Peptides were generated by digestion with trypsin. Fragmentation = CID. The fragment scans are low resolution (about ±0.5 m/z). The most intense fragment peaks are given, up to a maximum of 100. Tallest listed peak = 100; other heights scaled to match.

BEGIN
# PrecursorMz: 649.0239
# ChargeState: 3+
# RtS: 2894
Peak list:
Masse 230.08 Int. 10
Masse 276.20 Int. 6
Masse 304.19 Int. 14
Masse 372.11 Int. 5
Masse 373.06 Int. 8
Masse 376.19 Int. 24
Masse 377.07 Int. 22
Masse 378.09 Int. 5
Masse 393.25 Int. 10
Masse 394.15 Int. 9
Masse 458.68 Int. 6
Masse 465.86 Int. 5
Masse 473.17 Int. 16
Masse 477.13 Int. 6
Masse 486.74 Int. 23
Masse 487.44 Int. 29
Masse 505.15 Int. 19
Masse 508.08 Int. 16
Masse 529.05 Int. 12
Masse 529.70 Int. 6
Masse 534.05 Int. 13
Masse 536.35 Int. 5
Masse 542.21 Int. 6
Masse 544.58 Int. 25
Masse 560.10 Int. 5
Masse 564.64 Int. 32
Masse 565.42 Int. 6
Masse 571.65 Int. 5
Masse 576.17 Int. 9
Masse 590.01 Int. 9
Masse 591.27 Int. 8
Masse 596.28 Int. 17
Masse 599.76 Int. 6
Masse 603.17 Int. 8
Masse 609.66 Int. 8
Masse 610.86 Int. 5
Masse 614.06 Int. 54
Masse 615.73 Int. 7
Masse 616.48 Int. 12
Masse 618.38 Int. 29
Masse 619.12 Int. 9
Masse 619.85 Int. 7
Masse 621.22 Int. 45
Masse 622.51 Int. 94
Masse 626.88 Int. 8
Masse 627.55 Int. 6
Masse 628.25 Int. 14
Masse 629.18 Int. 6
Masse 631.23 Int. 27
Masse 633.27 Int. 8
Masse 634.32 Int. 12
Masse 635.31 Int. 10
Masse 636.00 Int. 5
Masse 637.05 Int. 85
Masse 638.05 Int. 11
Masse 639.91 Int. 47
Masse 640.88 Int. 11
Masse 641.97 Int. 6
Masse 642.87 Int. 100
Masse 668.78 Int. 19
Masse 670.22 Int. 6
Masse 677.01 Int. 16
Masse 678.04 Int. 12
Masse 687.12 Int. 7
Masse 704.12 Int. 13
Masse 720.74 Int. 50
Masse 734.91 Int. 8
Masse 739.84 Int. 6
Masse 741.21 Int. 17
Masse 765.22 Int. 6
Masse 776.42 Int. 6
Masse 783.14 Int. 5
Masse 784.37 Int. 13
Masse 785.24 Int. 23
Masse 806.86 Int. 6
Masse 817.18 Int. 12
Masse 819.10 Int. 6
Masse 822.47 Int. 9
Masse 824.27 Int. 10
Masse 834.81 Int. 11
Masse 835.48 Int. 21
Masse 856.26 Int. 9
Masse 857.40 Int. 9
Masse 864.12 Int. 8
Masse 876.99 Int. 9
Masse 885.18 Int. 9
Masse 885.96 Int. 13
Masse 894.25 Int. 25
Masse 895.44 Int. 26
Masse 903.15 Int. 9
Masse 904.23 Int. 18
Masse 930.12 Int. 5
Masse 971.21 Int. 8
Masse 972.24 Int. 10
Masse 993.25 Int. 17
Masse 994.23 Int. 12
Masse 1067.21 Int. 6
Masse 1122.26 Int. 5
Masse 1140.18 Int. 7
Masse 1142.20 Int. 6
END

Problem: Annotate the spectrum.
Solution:
276.20	y2
505.15	y4
576.17	y5
465.86	y8(2+)
636.00	y12(2+)
564.64	b10(2+)
621.22	b11(2+)
720.74	b13(2+)
785.24	b14(2+)
835.48	b15(2+)
885.96	b16(2+)

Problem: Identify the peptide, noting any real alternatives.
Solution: [TMT6plex]-STAADSGPVLLQAQTTR
Probability: 99%

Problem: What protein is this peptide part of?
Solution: Transducin beta-like protein 3 (Tbl3, Q8C4J7), residues 459 to 475.

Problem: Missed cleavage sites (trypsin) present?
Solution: No site was missed.

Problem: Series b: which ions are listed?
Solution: b10, b11, b13, b14, b15 and b16.